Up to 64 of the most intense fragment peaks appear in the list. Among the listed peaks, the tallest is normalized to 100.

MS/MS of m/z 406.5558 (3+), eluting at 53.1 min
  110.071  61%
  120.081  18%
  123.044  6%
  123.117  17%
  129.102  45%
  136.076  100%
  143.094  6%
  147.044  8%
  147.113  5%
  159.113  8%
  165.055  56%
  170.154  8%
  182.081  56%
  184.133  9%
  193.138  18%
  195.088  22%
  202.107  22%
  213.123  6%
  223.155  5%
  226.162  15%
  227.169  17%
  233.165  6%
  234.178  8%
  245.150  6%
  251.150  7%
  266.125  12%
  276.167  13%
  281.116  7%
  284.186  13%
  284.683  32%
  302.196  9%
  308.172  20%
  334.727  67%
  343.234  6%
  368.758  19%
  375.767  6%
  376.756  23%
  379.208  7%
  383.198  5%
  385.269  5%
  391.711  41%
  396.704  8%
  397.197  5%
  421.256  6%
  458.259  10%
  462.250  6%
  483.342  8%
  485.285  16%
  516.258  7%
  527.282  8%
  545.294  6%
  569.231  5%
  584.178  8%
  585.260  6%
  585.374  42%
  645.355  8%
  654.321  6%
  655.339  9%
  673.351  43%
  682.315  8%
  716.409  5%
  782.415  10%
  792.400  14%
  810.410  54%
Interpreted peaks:
imm Y: 136.076
imm H: 110.071
y1: 182.081
b8: 810.410
b7: 673.351
int. GHI: 308.172
b8-H2O: 792.400
int. AGH: 266.125
b4: 458.259
a8: 782.415
b7-H2O: 655.339
b5-H2O: 527.282
b8-H2O^2: 396.704
a7: 645.355
int. AGHI: 379.208
int. GHIL: 421.256
b3: 343.234
b9^2: 462.250
b5: 545.294
b8-NH3^2: 397.197
What it could be:
  KITDSAGHILY - 0.99
Mods: none
Mass error: +0.3 ppm
Share of listed intensity explained: 40%
Protein: Transmembrane emp24 domain-containing protein 10 (TMED10, P49755)
Location: 75-85
Organism: Homo sapiens
Neutral mass: 1216.646 Da

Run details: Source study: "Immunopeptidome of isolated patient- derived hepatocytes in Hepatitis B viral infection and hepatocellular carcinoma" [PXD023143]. Sample source (organism): Homo sapiens. Recorded for this sample: extract: HLA-I bound peptides (immunoprecipitation). The peptides under study were measured in the absence of a protease digestion step. The spectra come from Orbitrap Fusion Lumos, and fragmentation was by HCD.